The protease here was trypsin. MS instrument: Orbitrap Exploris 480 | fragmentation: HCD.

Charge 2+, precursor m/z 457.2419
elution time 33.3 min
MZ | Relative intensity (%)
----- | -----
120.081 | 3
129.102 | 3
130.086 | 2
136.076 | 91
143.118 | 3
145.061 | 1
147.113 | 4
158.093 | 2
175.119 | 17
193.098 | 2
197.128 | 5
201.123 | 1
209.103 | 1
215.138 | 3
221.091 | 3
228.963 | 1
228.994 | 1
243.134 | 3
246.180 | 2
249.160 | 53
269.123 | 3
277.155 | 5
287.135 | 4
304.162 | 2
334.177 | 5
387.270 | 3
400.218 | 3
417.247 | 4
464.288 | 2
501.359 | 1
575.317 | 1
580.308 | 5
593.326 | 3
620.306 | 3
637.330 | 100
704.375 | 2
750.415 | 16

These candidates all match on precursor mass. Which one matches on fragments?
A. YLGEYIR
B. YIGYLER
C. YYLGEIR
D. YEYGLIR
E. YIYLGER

Candidate B, YIGYLER. How many b and y ions match? 6 for A, 8 for B, 3 for C, 2 for D and 5 for E.

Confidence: 0.99
Identified fragments:
mz,ion
175.12,y1 +R
304.16,y2 +E
417.25,y3 +L
580.31,y4 +Y
637.33,y5 +G
750.42,y6 +I
277.16,b2 +YI
334.18,b3 +G
158.09,y1-NH3
287.14,y2-NH3
400.22,y3-NH3
620.31,y5-NH3
249.16,a2
193.10,internal GY-CO
215.14,internal LE-CO
221.09,internal GY
243.13,internal LE
136.08,Y immonium